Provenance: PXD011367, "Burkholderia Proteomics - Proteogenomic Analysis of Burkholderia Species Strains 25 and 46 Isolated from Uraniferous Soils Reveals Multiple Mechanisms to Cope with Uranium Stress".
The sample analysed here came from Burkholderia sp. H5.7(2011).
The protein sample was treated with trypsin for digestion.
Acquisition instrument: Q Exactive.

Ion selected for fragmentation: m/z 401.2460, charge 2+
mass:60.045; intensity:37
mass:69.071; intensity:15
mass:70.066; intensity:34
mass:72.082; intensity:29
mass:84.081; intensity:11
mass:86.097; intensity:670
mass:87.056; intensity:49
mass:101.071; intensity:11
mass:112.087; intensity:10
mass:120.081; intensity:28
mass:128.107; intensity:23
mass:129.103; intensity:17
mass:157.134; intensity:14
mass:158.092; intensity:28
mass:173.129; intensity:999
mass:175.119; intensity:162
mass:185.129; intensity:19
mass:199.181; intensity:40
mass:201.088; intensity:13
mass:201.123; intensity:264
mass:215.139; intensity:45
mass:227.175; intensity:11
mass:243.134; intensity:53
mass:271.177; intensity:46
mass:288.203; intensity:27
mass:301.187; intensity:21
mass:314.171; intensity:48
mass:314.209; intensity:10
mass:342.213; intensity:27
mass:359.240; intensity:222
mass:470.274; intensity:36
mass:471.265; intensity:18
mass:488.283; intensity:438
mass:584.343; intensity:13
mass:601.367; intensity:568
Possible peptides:
- SLIEALR (confidence 0.95)
Explained intensity: 94% | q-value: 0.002 | Observed mass: 800.477 Da | Order taken from the database: S1-L2
Interpreted peaks: 60.045: a1, 86.097: imm L/I, 112.087: imm R-17, 157.134: int AL-28, 158.092: y1-17, 173.129: a2, 175.119: y1, 185.129: int AL, 199.181: int LI-28, 201.088: int EA, 201.123: b2, 215.139: int IE-28, 227.175: int LI, 243.134: int IE, 271.177: y2-17, 288.203: y2, 301.187: y5^2+, 314.171: int IEA, 314.209: b3, 342.213: y3-17, 359.240: y3, 470.274: y4-18, 488.283: y4, 584.343: y5-17, 601.367: y5